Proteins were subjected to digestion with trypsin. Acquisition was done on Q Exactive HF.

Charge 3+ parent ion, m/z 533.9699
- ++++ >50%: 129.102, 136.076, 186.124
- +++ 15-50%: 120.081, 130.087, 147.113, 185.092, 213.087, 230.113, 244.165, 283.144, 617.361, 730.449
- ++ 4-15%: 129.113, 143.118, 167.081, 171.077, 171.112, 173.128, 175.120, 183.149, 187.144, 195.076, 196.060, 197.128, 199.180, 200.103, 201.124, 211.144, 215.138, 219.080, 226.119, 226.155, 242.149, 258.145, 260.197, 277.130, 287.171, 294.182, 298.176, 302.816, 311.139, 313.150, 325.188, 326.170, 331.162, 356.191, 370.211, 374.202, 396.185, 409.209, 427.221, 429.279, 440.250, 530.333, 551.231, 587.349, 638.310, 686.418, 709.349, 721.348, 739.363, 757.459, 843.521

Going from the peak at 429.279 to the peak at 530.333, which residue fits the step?
A gap of 101.054 fits threonine (T), residue mass 101.048.

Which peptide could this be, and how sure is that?
DPITQTTLISTGKPK
Probability: 99%
Competing matches: none found

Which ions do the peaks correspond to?
y1-18 at 129.102; y1-17 at 130.087; y1 at 147.113; a2 at 185.092; b2-18 at 195.076; b2 at 213.087; y2-18 at 226.155; y2 at 244.165; internal TGK at 287.171; a3 at 298.176; internal TQT-18 at 313.150; b3 at 326.170; internal TQT at 331.162; internal STGK at 374.202; b4-18 at 409.209; b4 at 427.221; y4 at 429.279; internal PITQ at 440.250; y5 at 530.333; y11^2 at 587.349; y6 at 617.361; b6-18 at 638.310; y7 at 730.449; b7-18 at 739.363; y8 at 843.521